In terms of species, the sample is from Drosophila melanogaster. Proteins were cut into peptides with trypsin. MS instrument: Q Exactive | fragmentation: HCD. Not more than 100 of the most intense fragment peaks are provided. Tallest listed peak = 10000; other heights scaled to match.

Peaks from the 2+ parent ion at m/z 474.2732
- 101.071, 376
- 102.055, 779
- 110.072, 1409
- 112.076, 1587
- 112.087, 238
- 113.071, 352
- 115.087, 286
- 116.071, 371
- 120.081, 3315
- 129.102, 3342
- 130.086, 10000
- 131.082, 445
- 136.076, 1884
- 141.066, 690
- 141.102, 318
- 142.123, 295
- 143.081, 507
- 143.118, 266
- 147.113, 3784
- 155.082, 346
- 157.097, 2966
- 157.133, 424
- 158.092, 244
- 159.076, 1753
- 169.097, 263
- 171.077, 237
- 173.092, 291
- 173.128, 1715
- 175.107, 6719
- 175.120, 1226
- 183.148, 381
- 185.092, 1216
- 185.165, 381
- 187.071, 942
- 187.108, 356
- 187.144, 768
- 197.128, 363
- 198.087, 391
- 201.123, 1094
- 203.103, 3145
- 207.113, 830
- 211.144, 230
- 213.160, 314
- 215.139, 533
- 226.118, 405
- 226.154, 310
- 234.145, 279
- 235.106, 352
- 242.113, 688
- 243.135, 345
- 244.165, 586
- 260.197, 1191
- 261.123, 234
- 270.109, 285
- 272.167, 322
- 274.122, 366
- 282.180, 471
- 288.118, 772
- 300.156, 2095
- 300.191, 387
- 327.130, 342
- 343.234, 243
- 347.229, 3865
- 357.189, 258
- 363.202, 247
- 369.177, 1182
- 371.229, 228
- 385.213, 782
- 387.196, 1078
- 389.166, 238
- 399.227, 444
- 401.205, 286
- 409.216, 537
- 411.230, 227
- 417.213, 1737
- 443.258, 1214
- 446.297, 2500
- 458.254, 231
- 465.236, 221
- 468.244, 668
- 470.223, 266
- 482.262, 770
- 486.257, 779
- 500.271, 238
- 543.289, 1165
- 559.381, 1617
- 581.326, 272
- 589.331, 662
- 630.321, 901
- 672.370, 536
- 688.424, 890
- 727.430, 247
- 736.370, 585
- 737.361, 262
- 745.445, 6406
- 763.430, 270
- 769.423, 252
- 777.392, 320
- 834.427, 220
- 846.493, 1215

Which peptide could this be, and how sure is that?
TTGEIVSIK (99%)

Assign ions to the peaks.
Imm-E 102.055 | y1-H2O 129.102 | y1-NH3 130.086 | int(TG-CO) 131.082 | int(TG-H2O) 141.066 | y1 147.113 | int(TG) 159.076 | int(VS-H2O) 169.097 | int(SI-CO) 173.128 | a2 175.107 | b2-H2O 185.092 | int(IV-CO) 185.165 | int(GE) 187.071 | int(VS) 187.108 | int(SI) 201.123 | b2 203.103 | int(IV) 213.160 | y4-NH3 2+ 215.139 | b3-H2O 242.113 | int(EI) 243.135 | y2 260.197 | int(TGE-H2O) 270.109 | int(IVS-H2O) 282.180 | int(TGE) 288.118 | int(GEI) 300.156 | int(IVS) 300.191 | y3 347.229 | b4 389.166 | int(TGEI) 401.205 | y4 446.297 | y5 559.381 | y6 688.424 | y7-H2O 727.430 | y7 745.445 | y8 846.493

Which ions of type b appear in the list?
b2 and b4.